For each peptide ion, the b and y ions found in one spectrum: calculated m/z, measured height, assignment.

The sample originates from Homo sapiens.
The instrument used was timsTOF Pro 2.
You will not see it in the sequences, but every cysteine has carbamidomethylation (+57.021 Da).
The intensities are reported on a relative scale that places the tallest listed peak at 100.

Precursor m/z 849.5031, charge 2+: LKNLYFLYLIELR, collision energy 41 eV
242.186 <77> [b2+], 288.203 <47> [y2+], 356.229 <76> [b3+], 417.246 <100> [y3+], 469.313 <81> [b4+]
530.330 <41> [y4+], 632.377 <74> [b5+], 643.414 <37> [y5+], 779.445 <33> [b6+], 806.477 <58> [y6+]
892.529 <10> [b7+], 919.561 <73> [y7+], 1055.592 <10> [b8+], 1066.630 <20> [y8+], 1168.677 <23> [b9+]
1229.693 <34> [y9+], 1342.777 <28> [y10+], 1456.820 <39> [y11+]

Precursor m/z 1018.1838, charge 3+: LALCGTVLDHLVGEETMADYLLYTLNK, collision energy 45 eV
261.156 <68> [y2+], 298.213 <30> [b3+], 374.240 <46> [y3+], 458.243 <29> [b4+], 475.287 <88> [y4+]
540.779 <91> [b10++], 597.321 <35> [b11++], 607.327 <43> [y10++], 638.351 <57> [y5+], 646.855 <16> [b12++]
751.435 <16> [y6+], 864.519 <75> [y7+], 920.453 <46> [b17++], 955.971 <32> [b18++], 1027.582 <14> [y8+]
1142.609 <90> [y9+], 1169.585 <64> [y20++], 1193.635 <67> [b11+], 1213.646 <100> [y10+], 1269.643 <96> [y22++]
1292.703 <20> [b12+], 1344.687 <38> [y11+], 1378.170 <97> [y24++]

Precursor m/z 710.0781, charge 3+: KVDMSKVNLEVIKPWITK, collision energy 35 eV
343.198 <37> [b3+], 361.245 <29> [y3+], 386.739 <100> [y6++], 443.281 <60> [y7++], 474.238 <32> [b4+]
508.284 <14> [b9++], 547.324 <13> [y4+], 561.270 <14> [b5+], 572.805 <79> [b10++], 622.339 <28> [b11++]
644.377 <46> [y5+], 670.900 <36> [y11++], 678.881 <47> [b12++], 772.472 <42> [y6+], 791.455 <95> [b14++]
885.556 <74> [y7+], 893.518 <13> [y15++], 941.037 <65> [b16++], 951.032 <14> [y16++], 984.624 <47> [y8+]
991.561 <13> [b17++], 1000.566 <65> [y17++], 1113.667 <17> [y9+], 1144.603 <64> [b10+], 1243.672 <13> [b11+]
1356.755 <14> [b12+]

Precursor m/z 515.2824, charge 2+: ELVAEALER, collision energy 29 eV
243.134 <65> [b2+], 304.162 <42> [y2+], 417.246 <28> [y3+], 488.283 <48> [y4+], 617.325 <39> [y5+]
688.362 <68> [y6+], 787.431 <100> [y7+]

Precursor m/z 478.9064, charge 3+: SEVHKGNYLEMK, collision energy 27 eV
227.108 <40> [b4++], 260.644 <100> [y4++], 278.153 <67> [y2+], 319.666 <31> [b6++], 342.175 <95> [y5++]
407.196 <50> [y3+], 520.280 <57> [y4+], 638.326 <21> [b6+], 683.343 <50> [y5+]